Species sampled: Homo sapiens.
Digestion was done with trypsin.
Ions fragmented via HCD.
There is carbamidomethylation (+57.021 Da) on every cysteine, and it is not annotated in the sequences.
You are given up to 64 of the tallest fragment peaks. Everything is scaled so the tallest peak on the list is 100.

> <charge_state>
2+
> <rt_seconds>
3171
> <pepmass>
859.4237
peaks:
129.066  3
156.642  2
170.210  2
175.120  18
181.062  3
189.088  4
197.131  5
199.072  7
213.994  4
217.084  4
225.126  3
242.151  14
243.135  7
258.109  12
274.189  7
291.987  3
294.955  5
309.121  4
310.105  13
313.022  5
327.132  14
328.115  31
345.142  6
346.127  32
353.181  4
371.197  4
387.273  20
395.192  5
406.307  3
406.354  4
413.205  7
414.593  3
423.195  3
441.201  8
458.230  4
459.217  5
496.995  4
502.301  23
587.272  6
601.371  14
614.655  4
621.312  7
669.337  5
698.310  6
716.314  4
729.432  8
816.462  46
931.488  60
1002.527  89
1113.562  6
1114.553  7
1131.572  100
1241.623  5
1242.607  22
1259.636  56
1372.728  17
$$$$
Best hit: ESQ(+0.98)LQEADSQVDLVR
Conf.: 0.99
Close rivals: none found
Modifications: deamidation on Q3
Share of listed intensity explained: 85%
Cleavages seen: 13 of 14
Protein's organism: Homo sapiens
Order taken from the database: E1-S2
Fragment matches:
175.12 y1
274.19 y2
387.27 y3
502.30 y4
601.37 y5
729.43 y6
816.46 y7
931.49 y8
1002.53 y9
1131.57 y10
1259.64 y11
1372.73 y12
217.08 b2
346.13 b3
459.22 b4
587.27 b5
716.31 b6
1113.56 y10-18
1114.55 y10-17
1241.62 y11-18
1242.61 y11-17
621.31 y11-18^2+
199.07 b2-18
328.12 b3-18
441.20 b4-18
698.31 b6-18
189.09 a2
242.15 internal LQ
243.14 internal Q(+0.98)L
258.11 internal QE
371.20 internal Q(+0.98)LQ
458.23 internal SQ(+0.98)LQ